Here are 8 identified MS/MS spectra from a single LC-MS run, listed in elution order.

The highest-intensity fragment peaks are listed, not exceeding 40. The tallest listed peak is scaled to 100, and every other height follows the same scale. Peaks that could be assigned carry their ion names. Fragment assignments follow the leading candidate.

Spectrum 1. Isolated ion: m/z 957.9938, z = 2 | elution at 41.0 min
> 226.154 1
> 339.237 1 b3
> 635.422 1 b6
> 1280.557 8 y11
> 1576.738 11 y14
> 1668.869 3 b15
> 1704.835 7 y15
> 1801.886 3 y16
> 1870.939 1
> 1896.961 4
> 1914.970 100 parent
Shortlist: {"LPKPAKPMSQMRMATPM": "high"}
Precursor mass error: +1.0 ppm; Explained intensity: 96%; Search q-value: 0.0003

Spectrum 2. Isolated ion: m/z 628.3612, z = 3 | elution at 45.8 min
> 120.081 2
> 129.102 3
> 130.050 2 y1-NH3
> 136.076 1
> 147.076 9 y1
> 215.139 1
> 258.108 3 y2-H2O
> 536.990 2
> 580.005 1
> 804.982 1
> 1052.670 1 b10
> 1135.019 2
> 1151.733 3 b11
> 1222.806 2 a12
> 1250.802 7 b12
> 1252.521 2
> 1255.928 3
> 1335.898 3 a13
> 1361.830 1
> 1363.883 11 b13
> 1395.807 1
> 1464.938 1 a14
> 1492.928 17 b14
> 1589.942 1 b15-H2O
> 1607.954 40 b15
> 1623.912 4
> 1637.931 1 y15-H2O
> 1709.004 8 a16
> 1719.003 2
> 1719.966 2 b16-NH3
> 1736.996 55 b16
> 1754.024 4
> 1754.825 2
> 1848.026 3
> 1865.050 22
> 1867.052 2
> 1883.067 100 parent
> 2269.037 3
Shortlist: {"ARAGSVRLIKVVIEDEQ": "high"}
Precursor mass error: -1.0 ppm; Explained intensity: 81%; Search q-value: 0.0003

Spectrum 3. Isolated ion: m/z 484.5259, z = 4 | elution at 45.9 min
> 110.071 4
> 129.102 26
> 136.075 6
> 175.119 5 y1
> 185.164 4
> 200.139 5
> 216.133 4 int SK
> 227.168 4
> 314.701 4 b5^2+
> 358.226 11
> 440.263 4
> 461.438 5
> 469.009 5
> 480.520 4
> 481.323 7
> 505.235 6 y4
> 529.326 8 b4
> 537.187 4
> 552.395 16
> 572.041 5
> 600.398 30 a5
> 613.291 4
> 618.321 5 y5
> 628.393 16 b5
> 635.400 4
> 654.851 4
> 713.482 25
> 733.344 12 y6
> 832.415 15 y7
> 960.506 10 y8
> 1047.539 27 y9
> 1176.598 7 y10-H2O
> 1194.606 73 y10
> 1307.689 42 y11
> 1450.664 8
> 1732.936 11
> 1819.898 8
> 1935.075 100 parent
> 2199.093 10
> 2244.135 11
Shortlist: {"RKLMVIFSKVDLNTDR": "very high"}
Precursor mass error: -1.4 ppm; Explained intensity: 65%; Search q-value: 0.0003

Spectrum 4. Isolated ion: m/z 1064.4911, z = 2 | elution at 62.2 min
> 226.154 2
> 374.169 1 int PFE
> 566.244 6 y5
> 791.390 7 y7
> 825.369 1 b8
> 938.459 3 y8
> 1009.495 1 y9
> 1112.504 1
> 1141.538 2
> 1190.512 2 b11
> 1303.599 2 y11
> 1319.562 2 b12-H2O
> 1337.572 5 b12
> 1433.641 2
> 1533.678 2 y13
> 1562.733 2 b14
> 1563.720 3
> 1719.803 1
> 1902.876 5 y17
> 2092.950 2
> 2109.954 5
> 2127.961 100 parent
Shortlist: {"(pyro)-QNPSGKTEYMAFPKPFESS": "high"}
Precursor mass error: +2.7 ppm; Explained intensity: 89%; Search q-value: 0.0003

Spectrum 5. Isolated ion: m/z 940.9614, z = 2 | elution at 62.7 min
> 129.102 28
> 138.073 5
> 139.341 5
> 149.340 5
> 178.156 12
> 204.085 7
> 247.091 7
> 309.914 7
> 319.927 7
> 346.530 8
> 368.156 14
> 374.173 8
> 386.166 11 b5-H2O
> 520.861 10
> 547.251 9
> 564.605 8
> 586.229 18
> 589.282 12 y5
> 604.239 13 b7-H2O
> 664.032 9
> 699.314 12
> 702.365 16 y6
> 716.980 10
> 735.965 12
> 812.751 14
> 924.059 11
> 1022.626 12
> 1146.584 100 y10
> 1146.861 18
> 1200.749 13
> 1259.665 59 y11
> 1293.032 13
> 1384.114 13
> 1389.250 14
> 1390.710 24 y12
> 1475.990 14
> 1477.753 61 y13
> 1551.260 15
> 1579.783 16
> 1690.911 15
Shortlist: {"GGSTTSMITETIIETDKP": "high"}
Precursor mass error: -0.1 ppm; Explained intensity: 44%; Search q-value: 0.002

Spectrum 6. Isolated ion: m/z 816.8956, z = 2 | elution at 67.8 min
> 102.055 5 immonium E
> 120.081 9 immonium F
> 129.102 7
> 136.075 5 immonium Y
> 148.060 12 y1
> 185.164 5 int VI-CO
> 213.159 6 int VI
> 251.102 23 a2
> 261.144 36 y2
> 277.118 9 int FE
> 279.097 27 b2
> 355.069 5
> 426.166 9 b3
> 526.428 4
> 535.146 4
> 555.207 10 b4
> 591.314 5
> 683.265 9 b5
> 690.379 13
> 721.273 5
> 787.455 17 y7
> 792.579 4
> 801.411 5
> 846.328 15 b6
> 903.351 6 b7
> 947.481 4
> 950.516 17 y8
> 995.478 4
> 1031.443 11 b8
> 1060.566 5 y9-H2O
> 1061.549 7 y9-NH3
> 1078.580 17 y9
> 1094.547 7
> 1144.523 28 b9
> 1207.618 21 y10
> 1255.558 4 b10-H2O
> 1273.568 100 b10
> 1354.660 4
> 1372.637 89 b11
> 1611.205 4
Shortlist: {"DYFEQYGKIEVIE": "very high"}
Precursor mass error: +2.9 ppm; Explained intensity: 87%; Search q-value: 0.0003

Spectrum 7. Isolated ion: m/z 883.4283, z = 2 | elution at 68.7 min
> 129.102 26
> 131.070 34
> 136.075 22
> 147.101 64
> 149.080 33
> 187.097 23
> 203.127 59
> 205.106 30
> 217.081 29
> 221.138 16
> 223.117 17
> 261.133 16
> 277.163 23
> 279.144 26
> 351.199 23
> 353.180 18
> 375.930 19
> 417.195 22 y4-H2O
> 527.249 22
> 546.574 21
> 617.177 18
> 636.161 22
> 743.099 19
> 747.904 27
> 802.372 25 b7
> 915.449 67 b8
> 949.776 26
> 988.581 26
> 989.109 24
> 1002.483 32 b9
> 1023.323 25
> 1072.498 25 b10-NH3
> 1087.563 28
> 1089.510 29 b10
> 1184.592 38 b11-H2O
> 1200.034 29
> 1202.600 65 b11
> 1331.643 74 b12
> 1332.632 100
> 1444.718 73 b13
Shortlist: {"DSRSELNLSSLELTDS": "high"}
Precursor mass error: +2.4 ppm; Explained intensity: 34%; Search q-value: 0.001

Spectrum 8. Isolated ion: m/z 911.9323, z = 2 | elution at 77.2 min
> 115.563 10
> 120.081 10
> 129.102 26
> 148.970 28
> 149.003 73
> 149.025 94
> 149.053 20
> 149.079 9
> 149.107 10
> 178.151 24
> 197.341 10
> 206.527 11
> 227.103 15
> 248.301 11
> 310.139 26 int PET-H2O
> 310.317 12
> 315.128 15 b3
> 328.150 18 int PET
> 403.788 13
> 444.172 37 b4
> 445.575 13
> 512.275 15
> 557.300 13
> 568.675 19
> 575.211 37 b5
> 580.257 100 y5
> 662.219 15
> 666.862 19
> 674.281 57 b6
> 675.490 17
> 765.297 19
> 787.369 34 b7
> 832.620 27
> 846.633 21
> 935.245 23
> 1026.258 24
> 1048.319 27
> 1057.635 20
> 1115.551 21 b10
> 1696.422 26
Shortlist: {"DAQEMVITNLQPETAY": "high"}
Precursor mass error: +2.5 ppm; Explained intensity: 34%; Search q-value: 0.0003

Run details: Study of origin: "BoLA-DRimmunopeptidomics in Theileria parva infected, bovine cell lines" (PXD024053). Material from Bos taurus was analysed. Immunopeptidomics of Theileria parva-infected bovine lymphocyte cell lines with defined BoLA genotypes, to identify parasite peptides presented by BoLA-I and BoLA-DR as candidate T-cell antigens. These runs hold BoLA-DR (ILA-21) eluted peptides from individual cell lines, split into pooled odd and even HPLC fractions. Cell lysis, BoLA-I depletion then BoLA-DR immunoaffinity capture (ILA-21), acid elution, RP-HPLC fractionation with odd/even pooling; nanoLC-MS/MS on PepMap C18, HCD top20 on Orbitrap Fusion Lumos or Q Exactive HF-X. Which protease was used? None; the peptides were measured undigested.